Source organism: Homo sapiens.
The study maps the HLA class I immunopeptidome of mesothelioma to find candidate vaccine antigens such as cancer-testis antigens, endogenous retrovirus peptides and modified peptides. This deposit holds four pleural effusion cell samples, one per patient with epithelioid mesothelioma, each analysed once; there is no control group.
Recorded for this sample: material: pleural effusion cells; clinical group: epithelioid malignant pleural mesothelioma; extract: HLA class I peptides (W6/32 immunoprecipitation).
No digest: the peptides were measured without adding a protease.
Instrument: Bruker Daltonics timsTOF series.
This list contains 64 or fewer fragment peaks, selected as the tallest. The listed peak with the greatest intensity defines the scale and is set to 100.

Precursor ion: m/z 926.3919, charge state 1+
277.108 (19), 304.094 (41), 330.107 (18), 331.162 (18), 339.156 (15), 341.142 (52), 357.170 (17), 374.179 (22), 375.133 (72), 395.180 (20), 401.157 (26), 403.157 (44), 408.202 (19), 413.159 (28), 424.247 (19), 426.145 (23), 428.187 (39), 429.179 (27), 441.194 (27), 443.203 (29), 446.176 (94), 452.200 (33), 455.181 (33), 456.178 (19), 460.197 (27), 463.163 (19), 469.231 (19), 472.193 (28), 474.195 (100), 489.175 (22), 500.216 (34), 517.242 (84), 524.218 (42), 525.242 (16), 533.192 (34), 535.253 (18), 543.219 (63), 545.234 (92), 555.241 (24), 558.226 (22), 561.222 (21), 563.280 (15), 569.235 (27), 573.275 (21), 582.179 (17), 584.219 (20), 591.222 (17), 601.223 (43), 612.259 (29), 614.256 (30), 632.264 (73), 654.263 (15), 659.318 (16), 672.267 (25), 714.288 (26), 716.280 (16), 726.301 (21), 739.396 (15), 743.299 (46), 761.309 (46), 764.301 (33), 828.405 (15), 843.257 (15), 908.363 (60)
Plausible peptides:
* GMDVAASEF, confident, 99%
Precursor error: -0.6 ppm
Cleavages seen: 6 of 8
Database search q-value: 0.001
Residues whose order the peaks leave open: G1-D3
Labelled peaks: b3 = 304.094, int DVAA = 357.170, b4 = 403.157, b5-H2O = 456.178, b5 = 474.195, a6 = 517.242, y5 = 524.218, b6 = 545.234, b7-H2O = 614.256, b7 = 632.264, b8-H2O = 743.299, b8 = 761.309, precursor-H2O = 908.363